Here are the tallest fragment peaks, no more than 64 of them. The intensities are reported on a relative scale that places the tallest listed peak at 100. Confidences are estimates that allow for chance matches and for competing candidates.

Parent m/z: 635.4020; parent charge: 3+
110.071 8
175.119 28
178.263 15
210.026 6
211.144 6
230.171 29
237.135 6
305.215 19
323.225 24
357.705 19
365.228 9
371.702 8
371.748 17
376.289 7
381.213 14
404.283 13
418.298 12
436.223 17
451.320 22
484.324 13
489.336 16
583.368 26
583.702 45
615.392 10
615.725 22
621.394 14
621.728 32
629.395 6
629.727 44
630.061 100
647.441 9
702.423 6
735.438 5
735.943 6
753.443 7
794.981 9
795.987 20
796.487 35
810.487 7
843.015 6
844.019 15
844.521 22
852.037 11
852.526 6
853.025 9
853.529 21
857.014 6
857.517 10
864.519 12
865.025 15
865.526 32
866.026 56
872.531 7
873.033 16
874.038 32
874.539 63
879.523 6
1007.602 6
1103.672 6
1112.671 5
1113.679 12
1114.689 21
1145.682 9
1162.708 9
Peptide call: [+304.2071]-IAPRPASGPIRPIVR [very likely]
PTMs: a TMTpro tag on the N-terminus
Chemical formula: C80[13C]7H151N25[15N]2O20
Cleavages seen: 5 of 14
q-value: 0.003
Peak identities:
y1: 175.119
whole tag: 305.215
b4^2: 371.748
b1: 418.298
y4: 484.324
b2: 489.336
parent-H2O^3: 629.395
parent-NH3^3: 629.727
b11-NH3^2: 702.423
y14-NH3^2: 735.438
y14-NH3^2 iso1: 735.943
y11-NH3: 1145.682
y11: 1162.708

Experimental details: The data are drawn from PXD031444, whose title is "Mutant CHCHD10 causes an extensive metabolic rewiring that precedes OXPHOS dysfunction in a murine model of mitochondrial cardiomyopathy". Sample organism: Mus musculus. Experimental condition: material: heart. Digestion was done with trypsin. Acquisition details: instrument Orbitrap Fusion Lumos, fragmentation HCD.